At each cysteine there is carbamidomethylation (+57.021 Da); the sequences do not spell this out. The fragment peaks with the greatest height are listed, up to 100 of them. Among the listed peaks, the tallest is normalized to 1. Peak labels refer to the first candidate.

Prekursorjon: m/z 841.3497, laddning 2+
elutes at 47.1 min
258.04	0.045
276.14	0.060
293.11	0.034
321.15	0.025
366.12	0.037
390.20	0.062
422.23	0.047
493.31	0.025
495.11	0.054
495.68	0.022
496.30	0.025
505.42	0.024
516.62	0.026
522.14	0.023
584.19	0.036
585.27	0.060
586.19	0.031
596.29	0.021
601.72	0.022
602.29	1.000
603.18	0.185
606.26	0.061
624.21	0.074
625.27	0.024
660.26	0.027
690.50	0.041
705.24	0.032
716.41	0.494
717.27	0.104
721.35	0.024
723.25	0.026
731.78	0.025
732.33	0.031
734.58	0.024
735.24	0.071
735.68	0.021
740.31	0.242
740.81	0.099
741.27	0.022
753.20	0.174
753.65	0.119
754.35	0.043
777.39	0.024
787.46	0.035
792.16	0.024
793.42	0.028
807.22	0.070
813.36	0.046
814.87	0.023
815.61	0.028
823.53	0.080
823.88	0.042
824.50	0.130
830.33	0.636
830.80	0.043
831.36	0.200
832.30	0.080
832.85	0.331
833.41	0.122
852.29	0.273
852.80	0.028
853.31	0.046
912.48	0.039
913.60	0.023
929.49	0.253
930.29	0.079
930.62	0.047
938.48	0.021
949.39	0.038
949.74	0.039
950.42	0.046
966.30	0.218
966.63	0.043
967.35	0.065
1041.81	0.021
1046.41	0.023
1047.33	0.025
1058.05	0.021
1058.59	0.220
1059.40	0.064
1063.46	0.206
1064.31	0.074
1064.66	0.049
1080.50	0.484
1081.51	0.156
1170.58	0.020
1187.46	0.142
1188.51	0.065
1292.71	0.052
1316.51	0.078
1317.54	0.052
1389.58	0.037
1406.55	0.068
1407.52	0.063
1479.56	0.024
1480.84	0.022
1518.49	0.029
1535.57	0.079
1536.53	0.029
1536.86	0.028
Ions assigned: y2 (276.14) | y3 (390.20) | y4 (505.42) | y5 (602.29) | y6 (716.41) | y7 (830.33) | y8 (929.49) | y9 (1058.59) | y10 (1187.46) | y11 (1316.51) | y12 (1479.56) | y12(2+) (740.31) | b3 (366.12) | b4 (495.11) | b5 (624.21) | b6 (753.20) | b7 (852.29) | b8 (966.30) | b9 (1080.50) | b12 (1406.55) | b13 (1535.57) | y2-18 (258.04) | y5-18 (584.19) | y7-17 (813.36) | y8-17 (912.48) | y10-17 (1170.58) | b5-18 (606.26) | b6-18 (735.24) | b8-17 (949.39) | b9-17 (1063.46) | b12-17 (1389.58) | b13-17 (1518.49) | a5 (596.29) | y5 iso1 (603.18) | b5 iso1 (625.27) | y6 iso1 (717.27) | y8-17 iso1 (913.60) | y9 iso1 (1059.40) | b9-17 iso1 (1064.31) | b9 iso1 (1081.51) | y10 iso1 (1188.51) | y11 iso1 (1317.54) | b12 iso1 (1407.52) | b13 iso1 (1536.53)
Top hit: AMYEEEVNNPDNEK
Conf.: almost certain
PTMs: none; Chemical formula: C69H104N18O29S; Monoisotopic mass: 1680.6937 Da; Share of listed intensity explained: 69%; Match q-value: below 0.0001; Source protein: ATP synthase subunit d, mitochondrial (AB1Y20_010103, A0AB34K7X9); Residues: 119-132; Stretches of unproven order: A1-M2

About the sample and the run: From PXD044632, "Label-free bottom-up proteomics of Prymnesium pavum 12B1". In terms of species, the sample is from Prymnesium parvum. Sample details: strain: 12B1; material: lyophilized cell pellet; extract: tryptic peptides (urea/SDS lysate). Proteins were subjected to digestion with trypsin. Measured on Orbitrap Fusion (CID). Expect fragment mass errors of up to 0.5 m/z.